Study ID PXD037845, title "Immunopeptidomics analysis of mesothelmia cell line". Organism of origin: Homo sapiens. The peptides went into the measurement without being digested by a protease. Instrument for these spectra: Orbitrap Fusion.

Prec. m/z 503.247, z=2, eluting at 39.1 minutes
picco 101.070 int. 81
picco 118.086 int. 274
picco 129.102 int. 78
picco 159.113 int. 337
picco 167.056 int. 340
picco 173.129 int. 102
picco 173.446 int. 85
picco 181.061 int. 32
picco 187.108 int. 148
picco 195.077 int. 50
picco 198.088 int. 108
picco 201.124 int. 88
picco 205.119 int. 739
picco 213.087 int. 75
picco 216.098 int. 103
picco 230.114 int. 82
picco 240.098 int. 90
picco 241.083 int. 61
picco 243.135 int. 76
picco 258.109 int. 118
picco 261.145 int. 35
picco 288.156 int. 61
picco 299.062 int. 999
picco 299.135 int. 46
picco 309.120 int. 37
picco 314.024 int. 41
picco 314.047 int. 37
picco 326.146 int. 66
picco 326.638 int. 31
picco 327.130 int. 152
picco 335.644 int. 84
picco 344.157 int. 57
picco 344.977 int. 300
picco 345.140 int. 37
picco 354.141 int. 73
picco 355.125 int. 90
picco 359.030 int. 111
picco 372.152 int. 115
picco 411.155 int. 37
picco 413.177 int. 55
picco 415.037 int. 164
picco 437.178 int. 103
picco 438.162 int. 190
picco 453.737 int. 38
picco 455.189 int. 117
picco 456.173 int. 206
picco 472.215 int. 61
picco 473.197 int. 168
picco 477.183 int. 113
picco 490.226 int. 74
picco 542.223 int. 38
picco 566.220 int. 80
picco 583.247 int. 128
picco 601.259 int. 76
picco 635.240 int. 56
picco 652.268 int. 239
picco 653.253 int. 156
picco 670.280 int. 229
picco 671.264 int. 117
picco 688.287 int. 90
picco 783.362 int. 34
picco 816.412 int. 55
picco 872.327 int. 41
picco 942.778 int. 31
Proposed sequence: QENTQSISV
ID confidence: confident
PTMs: none; Precursor neutral mass: 1004.479 Da; Residues whose order the peaks leave open: Q1-E2
Fragment assignments:
101.070,a1
118.086,y1
187.108,y2-H2O
205.119,y2
230.114,a2
240.098,b2-H2O
241.083,b2-NH3
258.109,b2
288.156,int(SIS)
327.130,int(ENT-H2O)
344.157,a3
345.140,int(ENT)
354.141,b3-H2O
355.125,b3-NH3
372.152,b3
455.189,b4-H2O
456.173,b4-NH3
473.197,b4
583.247,b5-H2O
601.259,b5
670.280,b6-H2O
671.264,b6-NH3
688.287,b6
783.362,b7-H2O